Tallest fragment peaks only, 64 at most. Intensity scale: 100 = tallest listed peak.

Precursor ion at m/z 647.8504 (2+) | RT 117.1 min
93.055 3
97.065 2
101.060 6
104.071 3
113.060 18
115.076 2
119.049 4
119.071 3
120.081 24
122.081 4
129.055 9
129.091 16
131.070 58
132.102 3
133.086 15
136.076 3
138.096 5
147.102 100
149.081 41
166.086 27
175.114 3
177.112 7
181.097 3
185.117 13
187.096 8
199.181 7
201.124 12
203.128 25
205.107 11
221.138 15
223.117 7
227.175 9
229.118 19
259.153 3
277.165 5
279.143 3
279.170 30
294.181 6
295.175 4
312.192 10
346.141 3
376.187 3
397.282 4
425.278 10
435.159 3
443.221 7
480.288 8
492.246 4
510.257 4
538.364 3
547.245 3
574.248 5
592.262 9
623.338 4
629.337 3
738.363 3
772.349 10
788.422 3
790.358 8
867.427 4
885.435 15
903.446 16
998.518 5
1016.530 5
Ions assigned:
y1 +F 166.086
y2 +L 279.170
b2 +VE 229.118
b3 +F 376.187
b5 +SE 592.262
b7 +PT 790.358
b8 +I 903.446
b9 +I 1016.530
b5-H2O 574.248
b7-H2O 772.349
b8-H2O 885.435
b9-H2O 998.518
a2 201.124
internal PTI-H2O 294.181
internal PTI 312.192
internal PTII 425.278
internal PTIIL 538.364
imm. F 120.081
First choice: VEFSEPTIILF (99%)
Formula: C63H95N11O18; Monoisotopic mass: 1293.6857 Da; Explained intensity: 32%; Bond coverage: 7 of 10; Protein: Beta/gamma crystallin domain-containing protein 1 (CRYBG1, Q9Y4K1); Protein's organism: Homo sapiens; Observed mass: 1293.686 Da; Order not fixed by the main ion series: V1-E2, S4-E5, P6-T7

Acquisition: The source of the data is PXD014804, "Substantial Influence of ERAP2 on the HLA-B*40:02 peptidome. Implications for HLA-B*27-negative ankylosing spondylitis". The sample under study is from Homo sapiens. The sample: strain: HMy2.C1R transfected with HLA-B*40:02; material: B lymphoblastoid cells; extract: HLA class I-bound peptides (W6/32 immunoaffinity, acid elution). The analysis was done without digesting the sample with a protease. Spectra were acquired by HCD fragmentation; the instrument was Q Exactive.